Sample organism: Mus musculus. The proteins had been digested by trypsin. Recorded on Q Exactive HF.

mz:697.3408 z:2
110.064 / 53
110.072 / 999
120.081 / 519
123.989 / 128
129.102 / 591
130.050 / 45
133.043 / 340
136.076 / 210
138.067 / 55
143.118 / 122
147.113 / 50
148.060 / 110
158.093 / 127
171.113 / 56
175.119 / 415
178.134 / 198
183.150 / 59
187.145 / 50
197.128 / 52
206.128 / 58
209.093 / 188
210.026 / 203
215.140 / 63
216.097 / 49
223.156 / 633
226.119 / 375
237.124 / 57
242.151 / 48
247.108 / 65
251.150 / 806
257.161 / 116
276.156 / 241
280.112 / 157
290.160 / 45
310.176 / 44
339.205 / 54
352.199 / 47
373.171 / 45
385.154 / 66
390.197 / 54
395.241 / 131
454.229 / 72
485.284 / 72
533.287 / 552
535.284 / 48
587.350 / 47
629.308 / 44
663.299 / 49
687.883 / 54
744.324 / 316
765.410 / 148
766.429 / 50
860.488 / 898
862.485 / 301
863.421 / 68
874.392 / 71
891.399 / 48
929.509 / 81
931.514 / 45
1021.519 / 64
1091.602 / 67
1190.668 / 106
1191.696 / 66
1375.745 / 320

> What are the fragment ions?
148.06 y1+; 276.16 y2+; 390.20 y3+; 251.15 b2+; 352.20 b3+; 629.31 b5+; 744.32 b6+; 891.40 b7+; 130.05 y1-H2O+; 373.17 y3-NH3+; 223.16 a2+; 110.07 imm. H; 120.08 imm. F; 136.08 imm. Y

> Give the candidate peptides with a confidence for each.
HLTYNDFINKE, 99%

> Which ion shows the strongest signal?
The peak at m/z 110.072 is assigned to imm. H, which represents the immonium ion of histidine.

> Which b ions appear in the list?
b2, b3, b5, b6 and b7.

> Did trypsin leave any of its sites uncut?
Cleavage did not occur after K10; the total is 1.